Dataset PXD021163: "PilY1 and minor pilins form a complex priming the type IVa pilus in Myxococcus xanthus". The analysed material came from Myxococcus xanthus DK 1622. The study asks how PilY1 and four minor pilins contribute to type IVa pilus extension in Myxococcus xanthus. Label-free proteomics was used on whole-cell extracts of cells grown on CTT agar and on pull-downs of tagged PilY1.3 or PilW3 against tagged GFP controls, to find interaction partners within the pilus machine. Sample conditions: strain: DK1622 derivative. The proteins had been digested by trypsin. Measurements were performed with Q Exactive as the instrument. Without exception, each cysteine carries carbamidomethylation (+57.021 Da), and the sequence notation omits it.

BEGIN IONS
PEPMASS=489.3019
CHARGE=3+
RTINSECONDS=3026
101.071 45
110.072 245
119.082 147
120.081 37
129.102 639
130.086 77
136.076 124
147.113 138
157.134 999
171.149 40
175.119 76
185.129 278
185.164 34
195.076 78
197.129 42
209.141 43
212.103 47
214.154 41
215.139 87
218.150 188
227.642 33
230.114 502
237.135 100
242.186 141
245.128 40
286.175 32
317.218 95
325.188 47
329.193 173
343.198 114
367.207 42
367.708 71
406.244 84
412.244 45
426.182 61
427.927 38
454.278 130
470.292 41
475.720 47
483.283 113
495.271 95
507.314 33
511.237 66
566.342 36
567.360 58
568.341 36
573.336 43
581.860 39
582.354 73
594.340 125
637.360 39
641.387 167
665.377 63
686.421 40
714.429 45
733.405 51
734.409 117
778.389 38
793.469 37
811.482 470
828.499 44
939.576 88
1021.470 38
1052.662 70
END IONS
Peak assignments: y1 +K at 147.113, y2 +A at 218.150, y3 +V at 317.218, y4 +H at 454.278, y4²⁺ at 227.642, y5 +I at 567.360, y6 +F at 714.429, y7 +P at 811.482, y7²⁺ at 406.244, y8 +K at 939.576, y8²⁺ at 470.292, y9 +L at 1052.662, y11²⁺ +TQ at 641.387, y11³⁺ at 427.927, b2 +AL at 185.129, b3 +T at 286.175, y1-H2O at 129.102, y1-NH3 at 130.086, y10-NH3²⁺ at 582.354, b10-H2O²⁺ at 566.342, a2 at 157.134, int. LT-H2O at 197.129, int. HV-CO at 209.141, int. TQ-H2O at 212.103, int. LT at 215.139, int. TQ at 230.114, int. HV at 237.135, int. LK at 242.186, int. PF at 245.128, int. LTQ-H2O at 325.188, int. LTQ at 343.198, int. PFIH at 495.271, int. PFIHV at 594.340, int. PFIHVA at 665.377, immonium Q at 101.071, immonium H at 110.072, immonium F at 120.081
Plausible peptides:
1) ALTQLKPFIHVAK	confident
Monoisotopic mass: 1464.8817 Da; Protein match: Acetyltransferase, GNAT family (MXAN_6704, Q1CXQ2); Position in protein: 67-79; Species: Myxococcus xanthus; Stretches of unproven order: A1-L2